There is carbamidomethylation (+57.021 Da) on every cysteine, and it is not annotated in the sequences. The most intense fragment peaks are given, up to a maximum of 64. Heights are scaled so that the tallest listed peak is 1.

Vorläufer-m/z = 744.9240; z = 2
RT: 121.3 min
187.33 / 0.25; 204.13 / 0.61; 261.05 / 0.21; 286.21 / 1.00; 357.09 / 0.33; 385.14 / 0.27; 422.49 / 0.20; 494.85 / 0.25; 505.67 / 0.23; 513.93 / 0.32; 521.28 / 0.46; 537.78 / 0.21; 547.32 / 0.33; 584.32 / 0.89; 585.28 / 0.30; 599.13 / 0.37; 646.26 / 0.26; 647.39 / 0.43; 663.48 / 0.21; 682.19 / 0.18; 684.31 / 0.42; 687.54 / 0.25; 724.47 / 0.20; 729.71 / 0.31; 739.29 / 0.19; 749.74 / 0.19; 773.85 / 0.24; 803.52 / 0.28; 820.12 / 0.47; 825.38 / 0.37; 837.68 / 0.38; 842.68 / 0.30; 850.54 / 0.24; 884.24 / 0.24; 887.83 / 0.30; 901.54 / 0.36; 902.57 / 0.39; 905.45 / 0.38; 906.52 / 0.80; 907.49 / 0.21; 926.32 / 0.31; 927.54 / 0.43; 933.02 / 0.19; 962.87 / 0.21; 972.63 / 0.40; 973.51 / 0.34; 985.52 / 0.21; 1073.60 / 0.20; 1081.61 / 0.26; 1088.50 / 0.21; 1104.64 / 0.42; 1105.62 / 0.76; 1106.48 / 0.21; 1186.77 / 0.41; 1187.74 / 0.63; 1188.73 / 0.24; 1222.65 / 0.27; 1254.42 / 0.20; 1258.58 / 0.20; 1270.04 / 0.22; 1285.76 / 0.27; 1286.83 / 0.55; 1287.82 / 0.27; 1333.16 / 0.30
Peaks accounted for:
| m/z | ion |
|---|---|
| 204.13 | y2 |
| 286.21 | b3 |
| 385.14 | b4 |
| 584.32 | y6 |
| 585.28 | y6 isotope |
| 837.68 | y9 |
| 905.45 | b10 |
| 1073.60 | b12 |
| 1104.64 | y12 |
| 1186.77 | b13 |
| 1285.76 | b14 |
Call: GEVVPLGPGVPALVAN (99%)
Mods: none
Theoretical neutral mass: 1487.8348 Da
Error: -0.9 ppm
Matched intensity: 24%
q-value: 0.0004
From protein: Uncharacterized protein KIAA2013 (KIAA2013, Q8IYS2)
Species: Homo sapiens
Neutral mass: 1487.833 Da
Order not shown by the fragments: G1-V3, P5-G7, P8-V10, P11-A12, A15-N16

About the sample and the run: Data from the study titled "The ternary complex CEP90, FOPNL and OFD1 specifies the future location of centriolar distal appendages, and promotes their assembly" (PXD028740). Source organism: Homo sapiens. enzyme=trypsin. Acquired on Orbitrap Fusion with CID. The fragment scans are low resolution (about ±0.5 m/z).